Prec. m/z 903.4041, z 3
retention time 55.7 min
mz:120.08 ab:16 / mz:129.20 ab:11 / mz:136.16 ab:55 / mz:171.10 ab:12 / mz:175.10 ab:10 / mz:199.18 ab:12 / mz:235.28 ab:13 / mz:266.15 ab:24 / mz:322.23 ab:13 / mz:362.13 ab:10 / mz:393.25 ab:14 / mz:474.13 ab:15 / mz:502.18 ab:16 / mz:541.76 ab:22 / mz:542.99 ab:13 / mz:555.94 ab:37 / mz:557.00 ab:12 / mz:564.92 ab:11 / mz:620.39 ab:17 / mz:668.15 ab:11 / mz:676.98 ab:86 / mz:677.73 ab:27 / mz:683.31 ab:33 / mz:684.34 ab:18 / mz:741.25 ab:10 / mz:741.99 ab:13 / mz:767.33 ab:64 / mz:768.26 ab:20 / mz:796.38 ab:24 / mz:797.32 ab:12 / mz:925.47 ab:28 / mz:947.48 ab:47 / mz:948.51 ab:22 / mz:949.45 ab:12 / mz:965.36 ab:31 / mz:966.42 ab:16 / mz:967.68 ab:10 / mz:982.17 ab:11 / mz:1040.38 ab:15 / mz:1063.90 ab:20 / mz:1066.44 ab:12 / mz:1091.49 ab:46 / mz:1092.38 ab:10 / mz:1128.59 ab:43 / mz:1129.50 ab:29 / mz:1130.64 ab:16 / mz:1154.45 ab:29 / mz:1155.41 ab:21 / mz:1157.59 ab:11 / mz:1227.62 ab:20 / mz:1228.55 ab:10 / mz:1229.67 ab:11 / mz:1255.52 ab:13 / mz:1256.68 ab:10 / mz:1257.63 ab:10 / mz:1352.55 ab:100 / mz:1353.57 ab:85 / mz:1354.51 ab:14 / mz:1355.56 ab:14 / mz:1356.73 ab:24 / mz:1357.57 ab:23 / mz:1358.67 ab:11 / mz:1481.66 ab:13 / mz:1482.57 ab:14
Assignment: none found
Neutral mass: 2707.190 Da

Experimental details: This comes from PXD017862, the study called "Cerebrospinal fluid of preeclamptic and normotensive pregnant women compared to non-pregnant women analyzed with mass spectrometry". Source species: Homo sapiens. Experimental condition: material: cerebrospinal fluid; clinical group: non-pregnant. Digested with trypsin. Acquired on Orbitrap Fusion Lumos with HCD. Fragment masses are of low resolution, good to about 0.5 m/z.